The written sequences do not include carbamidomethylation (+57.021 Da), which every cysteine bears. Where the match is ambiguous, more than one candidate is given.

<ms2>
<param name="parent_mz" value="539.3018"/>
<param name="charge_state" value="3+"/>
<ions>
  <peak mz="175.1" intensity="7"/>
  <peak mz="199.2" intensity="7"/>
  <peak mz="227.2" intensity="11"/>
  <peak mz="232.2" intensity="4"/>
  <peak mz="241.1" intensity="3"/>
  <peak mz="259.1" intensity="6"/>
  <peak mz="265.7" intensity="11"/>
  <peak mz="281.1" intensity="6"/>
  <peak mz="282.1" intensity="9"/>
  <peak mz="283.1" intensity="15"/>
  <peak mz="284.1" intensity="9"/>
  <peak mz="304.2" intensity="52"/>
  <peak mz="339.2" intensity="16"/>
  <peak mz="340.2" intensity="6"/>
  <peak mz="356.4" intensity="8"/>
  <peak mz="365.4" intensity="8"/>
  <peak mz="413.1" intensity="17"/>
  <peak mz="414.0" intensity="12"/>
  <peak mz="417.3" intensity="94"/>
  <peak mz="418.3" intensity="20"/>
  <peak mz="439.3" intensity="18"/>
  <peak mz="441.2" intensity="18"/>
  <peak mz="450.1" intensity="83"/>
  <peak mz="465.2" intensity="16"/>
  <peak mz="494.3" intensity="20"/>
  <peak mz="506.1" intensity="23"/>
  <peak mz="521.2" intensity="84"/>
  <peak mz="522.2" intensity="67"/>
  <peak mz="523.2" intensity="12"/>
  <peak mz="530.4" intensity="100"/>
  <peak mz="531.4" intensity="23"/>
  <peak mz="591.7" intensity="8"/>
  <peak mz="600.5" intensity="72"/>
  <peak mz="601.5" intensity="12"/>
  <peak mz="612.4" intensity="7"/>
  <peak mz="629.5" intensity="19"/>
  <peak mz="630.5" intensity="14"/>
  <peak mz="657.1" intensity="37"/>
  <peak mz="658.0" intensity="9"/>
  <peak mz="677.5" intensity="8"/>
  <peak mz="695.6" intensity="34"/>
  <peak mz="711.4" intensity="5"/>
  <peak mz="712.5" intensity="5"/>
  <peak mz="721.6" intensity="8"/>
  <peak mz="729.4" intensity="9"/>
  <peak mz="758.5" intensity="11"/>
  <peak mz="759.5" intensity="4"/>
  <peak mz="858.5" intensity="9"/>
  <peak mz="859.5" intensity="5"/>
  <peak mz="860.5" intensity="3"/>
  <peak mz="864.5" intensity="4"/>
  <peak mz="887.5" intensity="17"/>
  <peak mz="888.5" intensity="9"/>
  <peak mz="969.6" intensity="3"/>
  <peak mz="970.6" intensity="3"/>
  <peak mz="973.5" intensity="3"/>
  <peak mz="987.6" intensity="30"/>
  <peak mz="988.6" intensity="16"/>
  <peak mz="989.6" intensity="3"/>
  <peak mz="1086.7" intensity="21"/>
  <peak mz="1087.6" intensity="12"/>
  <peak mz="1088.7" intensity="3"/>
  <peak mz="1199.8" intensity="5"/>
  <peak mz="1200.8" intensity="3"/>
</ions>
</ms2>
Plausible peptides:
- LITTNSVEEVILER (99%)
Formula: C70H122N18O25
Calculated monoisotopic mass: 1614.8829 Da
Explained intensity: 58%
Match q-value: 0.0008
Residues the ladder does not order: T3-V7
Interpreted peaks: 175.1: y1; 199.2: a2; 227.2: b2; 265.7: y4(2+); 304.2: y2; 356.4: b7-H2O(2+); 365.4: b7(2+); 417.3: y3; 418.3: y3 M+1; 494.3: b9(2+) or y8(2+); 530.4: y4; 531.4: y4 M+1; 600.5: b11(2+); 629.5: y5; 657.1: b12(2+); 695.6: y12(2+); 711.4: b7-H2O; 721.6: b13(2+); 729.4: b7; 758.5: y6; 759.5: y6 M+1; 858.5: b8; 859.5: b8 M+1; 887.5: y7; 888.5: y7 M+1; 987.6: b9; 988.6: b9 M+1; 1086.7: b10; 1087.6: b10 M+1; 1199.8: b11; 1200.8: b11 M+1

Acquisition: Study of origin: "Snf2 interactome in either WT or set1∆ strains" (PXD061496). The sample comes from Saccharomyces cerevisiae. The sample: material: Snf2-GFP affinity purification; extract: GFP nanobody pull-down, in-gel trypsin digest. Proteins were subjected to digestion with trypsin. Note that the instrument was Orbitrap Fusion. Expect fragment mass errors of up to 0.5 m/z.